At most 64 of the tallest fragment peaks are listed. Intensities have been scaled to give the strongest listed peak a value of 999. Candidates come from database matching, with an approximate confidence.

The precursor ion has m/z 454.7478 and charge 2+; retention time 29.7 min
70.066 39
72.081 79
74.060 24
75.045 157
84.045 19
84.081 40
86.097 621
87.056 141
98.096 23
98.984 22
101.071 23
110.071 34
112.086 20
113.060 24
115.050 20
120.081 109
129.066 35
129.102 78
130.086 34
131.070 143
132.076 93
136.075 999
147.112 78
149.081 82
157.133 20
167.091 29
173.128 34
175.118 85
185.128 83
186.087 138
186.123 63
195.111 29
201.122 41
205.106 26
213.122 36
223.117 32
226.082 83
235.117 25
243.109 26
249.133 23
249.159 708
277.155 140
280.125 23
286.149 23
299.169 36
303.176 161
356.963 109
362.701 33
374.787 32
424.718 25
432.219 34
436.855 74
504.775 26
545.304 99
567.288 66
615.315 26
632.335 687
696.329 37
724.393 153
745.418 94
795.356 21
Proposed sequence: YLSLEQR [90%]
Monoisotopic mass: 907.4763 Da; Cleavages seen: 6 of 6; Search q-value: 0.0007; Organism: Saccharomyces cerevisiae
Fragment ions: [(84.045, "immonium E-18"), (86.097, "immonium L/I"), (101.071, "immonium Q"), (112.086, "immonium R-17"), (136.075, "immonium Y"), (173.128, "int. LS-28"), (175.118, "y1"), (201.122, "int. LS"), (249.159, "a2"), (277.155, "b2"), (286.149, "y2-17"), (303.176, "y2"), (432.219, "y3"), (545.304, "y4"), (632.335, "y5"), (745.418, "y6")]

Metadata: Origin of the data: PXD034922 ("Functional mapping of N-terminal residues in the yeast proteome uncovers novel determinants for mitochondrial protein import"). The sample originates from Saccharomyces cerevisiae. Proteolytic enzyme: trypsin. Precursors were fragmented using HCD; instrument: Q Exactive.